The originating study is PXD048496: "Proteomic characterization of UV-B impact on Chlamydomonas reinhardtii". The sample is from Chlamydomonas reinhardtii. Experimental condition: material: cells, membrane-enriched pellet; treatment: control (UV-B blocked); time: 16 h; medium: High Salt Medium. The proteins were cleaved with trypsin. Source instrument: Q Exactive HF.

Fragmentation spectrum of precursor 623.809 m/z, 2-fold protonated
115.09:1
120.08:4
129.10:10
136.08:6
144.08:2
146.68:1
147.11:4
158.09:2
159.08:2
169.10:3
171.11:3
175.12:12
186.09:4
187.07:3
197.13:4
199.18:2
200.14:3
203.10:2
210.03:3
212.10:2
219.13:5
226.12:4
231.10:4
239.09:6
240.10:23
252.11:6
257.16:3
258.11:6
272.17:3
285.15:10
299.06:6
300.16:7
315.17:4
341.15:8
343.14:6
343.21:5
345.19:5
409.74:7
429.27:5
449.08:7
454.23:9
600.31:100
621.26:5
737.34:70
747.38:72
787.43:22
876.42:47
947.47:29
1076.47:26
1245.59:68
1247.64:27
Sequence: LGEAEFPAEAGR
Conf.: 98%
Explained intensity: 38%
Backbone bonds with an ion: 6 of 11
Measured neutral mass: 1245.603 Da
Order not shown by the fragments: L1-G2, P7-G11
Assigned peaks:
| m/z | ion |
|---|---|
| 120.08 | F immonium |
| 158.09 | y1-NH3 |
| 159.08 | internal GE-CO |
| 169.10 | internal PA |
| 171.11 | b2 |
| 175.12 | y1 |
| 187.07 | internal GE |
| 258.11 | internal GEA |
| 300.16 | b3 |
| 600.31 | y6 |
| 747.38 | y7 |
| 876.42 | y8 |